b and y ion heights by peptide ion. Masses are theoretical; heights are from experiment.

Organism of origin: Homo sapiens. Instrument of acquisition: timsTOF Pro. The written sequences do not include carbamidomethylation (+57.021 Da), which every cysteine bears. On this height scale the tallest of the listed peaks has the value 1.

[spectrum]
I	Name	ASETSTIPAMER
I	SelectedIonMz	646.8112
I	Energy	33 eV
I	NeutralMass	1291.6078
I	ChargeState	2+
# m/z|интенсивность|отнесение
1005.503|1.00|y9
603.292|0.81|y5
577.246|0.71|b6
716.376|0.60|y6
389.167|0.57|b4
817.424|0.43|y7
904.456|0.43|y8
1134.546|0.38|y10

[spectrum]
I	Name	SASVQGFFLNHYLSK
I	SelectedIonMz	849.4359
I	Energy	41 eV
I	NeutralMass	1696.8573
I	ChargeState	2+
# m/z|интенсивность|отнесение
510.292|1.00|y4
345.177|0.91|b4
874.478|0.90|y7
347.229|0.85|y3
1353.695|0.76|y11
761.394|0.72|y6
1168.615|0.72|y9
1539.795|0.59|y13
530.257|0.54|b6
647.351|0.54|y5
1225.636|0.54|y10
1452.763|0.54|y12
234.145|0.53|y2
1021.547|0.46|y8
1188.580|0.46|b11
1464.727|0.31|b13

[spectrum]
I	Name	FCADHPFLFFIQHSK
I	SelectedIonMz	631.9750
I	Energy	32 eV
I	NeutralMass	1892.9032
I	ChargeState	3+
# m/z|интенсивность|отнесение
906.483|1.00|y7
793.909|0.65|y13^2+
371.204|0.61|y3
494.721|0.61|b8^2+
873.925|0.58|y14^2+
1135.503|0.51|b9
759.415|0.49|y6
499.262|0.46|y4
612.346|0.44|y5
631.229|0.42|b5
988.435|0.35|b8
874.406|0.34|b14^2+
1019.567|0.21|y8
1166.636|0.21|y9
728.282|0.05|b6

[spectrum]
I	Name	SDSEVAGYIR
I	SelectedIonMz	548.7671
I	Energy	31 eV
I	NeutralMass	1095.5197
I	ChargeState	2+
# m/z|интенсивность|отнесение
579.325|1.00|y5
678.393|0.75|y6
508.288|0.36|y4
807.436|0.29|y7
419.141|0.26|b4
290.098|0.17|b3
809.331|0.17|b8
894.468|0.15|y8
518.209|0.12|b5
646.268|0.11|b7
589.246|0.10|b6
288.203|0.09|y2
1009.495|0.09|y9
451.266|0.08|y3

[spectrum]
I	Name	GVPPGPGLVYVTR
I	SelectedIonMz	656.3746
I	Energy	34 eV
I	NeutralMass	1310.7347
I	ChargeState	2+
# m/z|интенсивность|отнесение
637.367|1.00|y5
505.277|0.85|b6
961.547|0.72|y9
904.525|0.68|y8
807.472|0.66|y7
538.298|0.56|y4
1058.599|0.36|y10
1036.583|0.21|b11

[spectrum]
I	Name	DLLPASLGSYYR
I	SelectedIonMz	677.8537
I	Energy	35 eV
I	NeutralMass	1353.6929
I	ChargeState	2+
# m/z|интенсивность|отнесение
645.299|1.00|y5
916.452|0.99|y8
1013.505|0.94|y9
1126.589|0.80|y10
845.415|0.69|y7
342.202|0.68|b3
758.383|0.66|y6
588.278|0.56|y4
1017.525|0.43|b10
597.324|0.31|b6

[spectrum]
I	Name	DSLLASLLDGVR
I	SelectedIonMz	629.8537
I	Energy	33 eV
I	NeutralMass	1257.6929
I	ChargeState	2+
# m/z|интенсивность|отнесение
830.473|1.00|y8
446.236|0.81|y4
316.150|0.70|b3
500.271|0.70|b5
559.320|0.69|y5
759.436|0.61|y7
331.209|0.59|y3
672.404|0.54|y6
429.234|0.42|b4
943.557|0.33|y9

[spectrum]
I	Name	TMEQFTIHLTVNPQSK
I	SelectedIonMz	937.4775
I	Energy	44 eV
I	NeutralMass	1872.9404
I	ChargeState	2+
# m/z|интенсивность|отнесение
573.299|1.00|y5
1023.558|0.72|y9
886.499|0.69|y8
459.256|0.62|y4
988.456|0.50|b8
637.265|0.49|b5
362.138|0.48|b3
738.313|0.47|b6
773.415|0.40|y7
672.367|0.38|y6
490.197|0.33|b4
1136.642|0.20|y10
1237.690|0.07|y11

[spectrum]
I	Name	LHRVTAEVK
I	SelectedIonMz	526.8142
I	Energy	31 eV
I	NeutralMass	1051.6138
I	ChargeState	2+
# m/z|интенсивность|отнесение
506.320|1.00|b4
802.478|0.85|y7
547.309|0.81|y5
446.261|0.79|y4
646.377|0.68|y6
607.367|0.51|b5
678.405|0.09|b6
906.516|0.08|b8

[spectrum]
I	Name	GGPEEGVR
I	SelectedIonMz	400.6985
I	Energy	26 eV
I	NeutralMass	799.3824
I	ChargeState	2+
# m/z|интенсивность|отнесение
589.294|1.00|y5
460.251|0.76|y4
331.209|0.68|y3
686.347|0.48|y6
274.187|0.40|y2

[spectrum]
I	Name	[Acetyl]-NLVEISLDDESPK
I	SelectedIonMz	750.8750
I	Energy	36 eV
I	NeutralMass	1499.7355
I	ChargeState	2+
# m/z|интенсивность|отнесение
803.378|1.00|y7
244.166|0.75|y2
698.372|0.72|b6
890.410|0.72|y8
369.213|0.64|b3
1003.494|0.34|y9
1257.584|0.17|b11

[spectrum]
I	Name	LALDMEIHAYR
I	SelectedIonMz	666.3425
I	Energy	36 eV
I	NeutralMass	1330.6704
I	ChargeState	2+
# m/z|интенсивность|отнесение
659.362|1.00|y5
1034.472|0.94|y8
546.278|0.82|y4
919.445|0.63|y7
788.405|0.59|y6
1147.556|0.36|y9
409.219|0.32|y3
1218.594|0.26|y10
673.323|0.15|b6
413.239|0.14|b4
338.182|0.14|y2
298.213|0.11|b3
544.280|0.09|b5
994.503|0.06|b9
1157.566|0.05|b10
786.407|0.05|b7
923.466|0.02|b8

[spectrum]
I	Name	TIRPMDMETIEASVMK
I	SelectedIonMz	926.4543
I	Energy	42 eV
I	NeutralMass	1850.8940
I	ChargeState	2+
# m/z|интенсивность|отнесение
377.222|1.00|y3
464.254|0.79|y4
535.291|0.72|y5
468.293|0.69|b4
664.333|0.60|y6
1075.491|0.60|b9
1138.548|0.55|y10
974.443|0.47|b8
714.360|0.44|b6
1317.618|0.36|b11
1574.755|0.19|b14

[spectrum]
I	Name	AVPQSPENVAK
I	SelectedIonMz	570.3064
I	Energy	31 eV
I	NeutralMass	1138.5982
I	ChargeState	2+
# m/z|интенсивность|отнесение
657.357|1.00|y6
317.218|0.58|y3
744.389|0.56|y7
823.394|0.51|b8
872.447|0.48|y8
969.500|0.45|y9